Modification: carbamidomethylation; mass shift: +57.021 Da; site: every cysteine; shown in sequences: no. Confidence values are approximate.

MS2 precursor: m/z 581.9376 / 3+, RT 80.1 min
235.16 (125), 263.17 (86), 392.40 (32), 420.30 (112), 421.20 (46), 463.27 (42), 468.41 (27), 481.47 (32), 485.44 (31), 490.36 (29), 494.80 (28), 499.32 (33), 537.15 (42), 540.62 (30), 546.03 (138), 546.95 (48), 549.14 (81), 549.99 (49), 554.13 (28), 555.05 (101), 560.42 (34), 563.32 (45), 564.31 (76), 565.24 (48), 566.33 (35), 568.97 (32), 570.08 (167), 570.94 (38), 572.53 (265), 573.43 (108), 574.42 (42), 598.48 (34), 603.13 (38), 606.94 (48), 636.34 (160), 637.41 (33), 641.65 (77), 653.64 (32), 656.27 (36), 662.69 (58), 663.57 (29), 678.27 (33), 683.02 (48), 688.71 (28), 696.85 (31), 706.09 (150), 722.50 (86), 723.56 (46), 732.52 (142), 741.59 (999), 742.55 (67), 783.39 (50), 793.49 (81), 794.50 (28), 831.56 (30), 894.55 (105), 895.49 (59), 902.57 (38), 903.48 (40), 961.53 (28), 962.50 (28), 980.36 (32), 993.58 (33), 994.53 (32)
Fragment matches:
* 420.30 = y_4+
* 549.14 = y_5+ +E
* 636.34 = y_6+ +S
* 783.39 = y_7+ +F
* 392.40 = y_7++
* 463.27 = b_4+
* 961.53 = b_8+
* 555.05 = b_9++ +F
* 598.48 = b_10++ +S
* 741.59 = b_13++ +EGT
* 546.03 = b_9-H2O++
* 637.41 = y_6+ iso1
Proposed peptide: EFADKPCLFSEGTSR (confidence 0.99)
Backbone bonds with an ion: 6 of 14 | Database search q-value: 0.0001 | Protein: Calpain catalytic domain-containing protein (A0A8W8MCE2) | Location: 88-102 | Species: Magallana gigas | Order taken from the database: E1-D4, K5-L8, G12-T13, S14-R15

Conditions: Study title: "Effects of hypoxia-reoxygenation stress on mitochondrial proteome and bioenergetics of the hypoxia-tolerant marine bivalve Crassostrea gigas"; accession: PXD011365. The sample originates from Magallana gigas. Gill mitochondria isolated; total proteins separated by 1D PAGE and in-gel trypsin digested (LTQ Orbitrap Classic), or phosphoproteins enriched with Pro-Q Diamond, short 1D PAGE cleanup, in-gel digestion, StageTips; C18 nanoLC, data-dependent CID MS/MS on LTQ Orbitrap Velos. Recorded for this sample: material: gill mitochondria; extract: phosphoprotein-enriched mitochondrial proteins. The proteins underwent trypsin digestion. Fragmentation mode: CID. MS2 resolution: low (0.5 m/z tolerance).